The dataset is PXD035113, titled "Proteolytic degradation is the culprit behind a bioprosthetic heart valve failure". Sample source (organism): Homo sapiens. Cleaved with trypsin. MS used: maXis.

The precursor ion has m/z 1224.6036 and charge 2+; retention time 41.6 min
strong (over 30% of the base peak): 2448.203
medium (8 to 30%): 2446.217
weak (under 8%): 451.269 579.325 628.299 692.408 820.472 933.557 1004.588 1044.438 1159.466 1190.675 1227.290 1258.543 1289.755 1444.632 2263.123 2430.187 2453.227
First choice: NALEEAGC(cam)QADVWALQLQLYR
Reliability: 0.99
Next best: none found
Formula: C107H166N30O34S
Theoretical neutral mass: 2447.1903 Da
Precursor error: +0.9 ppm
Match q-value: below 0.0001
Source protein: Apolipoprotein F (APOF, Q13790)
Order not shown by the fragments: N1-A2, L3-A6, G7-A10, L19-R21
Fragment annotation: y3 (451.269); y4 (579.325); b6 (628.299); y5 (692.408); y6 (820.472); y7 (933.557); y8 (1004.588); b10 (1044.438); b11 (1159.466); y9 (1190.675); b12 (1258.543); y10 (1289.755); b13 (1444.632); y19 (2263.123); prec (2448.203)